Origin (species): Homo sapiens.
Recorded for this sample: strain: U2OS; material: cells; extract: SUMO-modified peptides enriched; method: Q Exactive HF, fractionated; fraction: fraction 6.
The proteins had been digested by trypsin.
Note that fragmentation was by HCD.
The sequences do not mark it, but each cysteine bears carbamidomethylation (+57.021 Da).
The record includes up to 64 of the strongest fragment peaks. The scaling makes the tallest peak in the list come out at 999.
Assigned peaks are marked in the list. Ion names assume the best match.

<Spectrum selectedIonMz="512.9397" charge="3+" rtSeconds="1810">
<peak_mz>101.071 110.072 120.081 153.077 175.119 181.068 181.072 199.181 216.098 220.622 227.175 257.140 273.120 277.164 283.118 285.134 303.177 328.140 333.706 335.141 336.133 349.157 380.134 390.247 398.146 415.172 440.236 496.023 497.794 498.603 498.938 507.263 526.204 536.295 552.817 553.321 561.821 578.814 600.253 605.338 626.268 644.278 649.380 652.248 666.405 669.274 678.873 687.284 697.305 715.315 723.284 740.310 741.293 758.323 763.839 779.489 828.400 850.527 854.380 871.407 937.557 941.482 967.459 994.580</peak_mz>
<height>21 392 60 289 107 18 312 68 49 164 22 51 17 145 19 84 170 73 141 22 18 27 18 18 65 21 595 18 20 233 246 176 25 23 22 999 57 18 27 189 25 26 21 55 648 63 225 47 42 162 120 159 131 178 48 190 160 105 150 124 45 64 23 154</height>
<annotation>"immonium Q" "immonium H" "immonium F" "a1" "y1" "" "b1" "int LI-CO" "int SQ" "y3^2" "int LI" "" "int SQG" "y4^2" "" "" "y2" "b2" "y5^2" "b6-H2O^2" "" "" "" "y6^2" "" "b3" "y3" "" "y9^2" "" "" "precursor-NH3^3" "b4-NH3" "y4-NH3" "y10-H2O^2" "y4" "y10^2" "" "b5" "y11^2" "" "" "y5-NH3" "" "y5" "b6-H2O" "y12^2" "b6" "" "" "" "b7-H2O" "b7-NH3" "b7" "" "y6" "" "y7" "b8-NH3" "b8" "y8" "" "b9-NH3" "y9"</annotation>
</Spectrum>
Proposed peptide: [Carbamyl]-HFSQGSALILHQR (prob. 99%)
Matched intensity: 81%; Bond coverage: 12 of 12; Source protein: Zinc finger protein 24 (ZNF24, P17028); Protein's organism: Homo sapiens; Precursor neutral mass: 1535.797 Da